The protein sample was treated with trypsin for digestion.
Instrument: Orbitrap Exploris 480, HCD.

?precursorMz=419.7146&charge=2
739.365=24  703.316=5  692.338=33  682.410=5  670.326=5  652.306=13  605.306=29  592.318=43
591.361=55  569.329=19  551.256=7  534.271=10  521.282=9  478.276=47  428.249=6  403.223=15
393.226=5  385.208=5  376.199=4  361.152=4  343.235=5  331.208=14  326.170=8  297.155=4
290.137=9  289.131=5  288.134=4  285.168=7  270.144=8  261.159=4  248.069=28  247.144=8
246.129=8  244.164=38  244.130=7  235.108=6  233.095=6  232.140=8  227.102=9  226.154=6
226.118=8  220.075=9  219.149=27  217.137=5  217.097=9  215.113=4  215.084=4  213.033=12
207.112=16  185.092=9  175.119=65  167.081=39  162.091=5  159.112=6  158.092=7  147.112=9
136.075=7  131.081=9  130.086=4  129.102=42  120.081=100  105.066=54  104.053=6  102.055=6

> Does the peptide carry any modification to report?
Yes. On the peptide: carbamidomethylation on C2.

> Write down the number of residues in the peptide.
7 residues in total.

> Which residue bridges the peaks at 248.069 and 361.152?
Here the gap is 113.083, a match for leucine or isoleucine (L/I) with its residue mass of 113.084.

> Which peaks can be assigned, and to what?
120.081 immonium F
158.092 y1-NH3
175.119 y1
215.113 y2-NH3
220.075 a2
232.140 y2
248.069 b2
331.208 y3
361.152 b3
376.199 y6²⁺
478.276 y4
591.361 y5

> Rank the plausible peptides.
#1 SC[Carbamidomethyl]LFVGR (confidence 0.99)